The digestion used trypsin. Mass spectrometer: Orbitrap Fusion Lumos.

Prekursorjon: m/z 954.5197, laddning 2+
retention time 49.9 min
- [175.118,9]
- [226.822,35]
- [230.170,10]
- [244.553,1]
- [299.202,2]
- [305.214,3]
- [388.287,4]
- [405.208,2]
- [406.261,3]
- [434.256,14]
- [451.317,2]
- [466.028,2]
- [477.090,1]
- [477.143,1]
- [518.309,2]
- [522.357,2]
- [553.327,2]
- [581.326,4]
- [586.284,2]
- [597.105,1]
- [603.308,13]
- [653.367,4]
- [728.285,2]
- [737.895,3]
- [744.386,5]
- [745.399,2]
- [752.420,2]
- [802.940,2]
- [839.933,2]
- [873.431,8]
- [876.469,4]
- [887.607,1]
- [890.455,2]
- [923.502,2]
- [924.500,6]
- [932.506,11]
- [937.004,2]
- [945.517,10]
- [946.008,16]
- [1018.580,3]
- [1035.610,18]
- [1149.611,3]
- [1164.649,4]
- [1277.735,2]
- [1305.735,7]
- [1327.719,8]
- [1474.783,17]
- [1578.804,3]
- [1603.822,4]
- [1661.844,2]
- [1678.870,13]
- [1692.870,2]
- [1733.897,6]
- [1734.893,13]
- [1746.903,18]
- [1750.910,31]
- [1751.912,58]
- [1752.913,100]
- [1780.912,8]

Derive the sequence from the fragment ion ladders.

Since the precursor at m/z 954.5197 has charge 2+, its neutral mass is 1907.025 Da.

From a start of water plus a proton (19.018), the y ions read from the C-terminal end:
y1 175.118: +156.100 = R
y3 405.208: +230.090 = tentatively E + T, or M + V, order unknown
y5 603.308: +198.100 = tentatively P + T, order unknown
y6 1035.610: +432.302 = K(+304.21)
y7 1164.649: +129.039 = E
y8 1327.719: +163.070 = Y
y9 1474.783: +147.064 = F
Taking the last y ion from MH+ leaves 433.25 = E with the terminal +304.21

Starting from a proton (1.007), the b series reads from the N-terminus:
b1 434.256: +433.249 = E with the terminal +304.21
b2 581.326: +147.070 = F
b3 744.386: +163.060 = Y
b4 873.431: +129.045 = E
b5 1305.735: +432.304 = K(+304.21)

Reading, N- to C-terminus: [TMTpro]-EFYEK[TMTpro]<198.100><230.090>R (unresolved stretches are given as masses).

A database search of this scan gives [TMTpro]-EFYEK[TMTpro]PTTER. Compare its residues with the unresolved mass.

Gap 198.100 -> PT (198.100)
Gap 230.090 -> TE (230.090)
Total: 1907.029 Da calculated, 1907.025 Da from the precursor.

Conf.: secure, 99%
Peak labels:
175.118: y1
305.214: cleaved tag
405.208: y3
406.261: a1
434.256: b1
518.309: y6 2+
553.327: a2
581.326: b2
586.284: y5-NH3
603.308: y5
653.367: b5 2+
737.895: y9 2+
744.386: b3
752.420: b7 2+
802.940: b8 2+
873.431: b4
945.517: p-H2O 2+
946.008: p-NH3 2+
1018.580: y6-NH3
1035.610: y6
1164.649: y7
1277.735: a5
1305.735: b5
1327.719: y8
1474.783: y9